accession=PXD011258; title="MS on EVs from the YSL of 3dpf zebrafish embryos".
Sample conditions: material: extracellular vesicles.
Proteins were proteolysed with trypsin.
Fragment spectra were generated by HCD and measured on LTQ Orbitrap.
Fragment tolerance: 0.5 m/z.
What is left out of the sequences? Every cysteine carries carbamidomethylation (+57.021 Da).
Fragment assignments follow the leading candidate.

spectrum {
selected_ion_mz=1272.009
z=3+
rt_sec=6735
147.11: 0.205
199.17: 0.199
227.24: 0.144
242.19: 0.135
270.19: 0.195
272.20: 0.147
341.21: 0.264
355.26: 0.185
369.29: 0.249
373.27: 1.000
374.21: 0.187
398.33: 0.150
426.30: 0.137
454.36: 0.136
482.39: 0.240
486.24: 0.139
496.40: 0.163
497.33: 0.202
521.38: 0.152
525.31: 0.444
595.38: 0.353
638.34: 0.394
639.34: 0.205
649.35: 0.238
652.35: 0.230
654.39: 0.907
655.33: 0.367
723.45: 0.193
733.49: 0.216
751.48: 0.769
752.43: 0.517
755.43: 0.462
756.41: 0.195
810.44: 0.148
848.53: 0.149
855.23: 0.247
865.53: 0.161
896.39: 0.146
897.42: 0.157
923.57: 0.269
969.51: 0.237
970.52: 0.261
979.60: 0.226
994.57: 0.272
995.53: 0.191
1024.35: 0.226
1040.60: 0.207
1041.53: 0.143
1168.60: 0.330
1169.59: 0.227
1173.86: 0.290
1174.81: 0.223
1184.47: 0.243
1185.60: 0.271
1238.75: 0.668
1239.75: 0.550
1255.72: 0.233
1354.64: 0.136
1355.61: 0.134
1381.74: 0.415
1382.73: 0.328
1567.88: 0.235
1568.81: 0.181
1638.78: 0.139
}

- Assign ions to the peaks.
  147.11 = y1, 373.27 = y3, 486.24 = y4, 654.39 = y6, 755.43 = y7, 969.51 = y9, 1040.60 = y10, 1168.60 = y11, 1381.74 = y13, 1567.88 = y15, 1638.78 = y16, 227.24 = b2, 496.40 = b5, 595.38 = b6, 652.35 = b7, 751.48 = b8, 848.53 = b9, 979.60 = b10, 1255.72 = b12, 355.26 = y3-H2O, 733.49 = b8-H2O, 199.17 = a2, 723.45 = a8, 374.21 = y3 iso1, 655.33 = y6 iso1, 756.41 = y7 iso1, 1041.53 = y10 iso1, 1169.59 = y11 iso1, 1382.73 = y13 iso1, 1568.81 = y15 iso1

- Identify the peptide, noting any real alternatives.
  1. ILPTAVGVPMEFSWYTAAVAAASVNVQATITPALPEK | confident

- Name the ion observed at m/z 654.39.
  Identity of m/z 654.39: y6 - the last 6 residues (PALPEK), charge 1+.

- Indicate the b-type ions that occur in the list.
  b2, b5, b6, b7, b8, b9, b10 and b12.

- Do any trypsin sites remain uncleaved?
  Missed cleavages: none.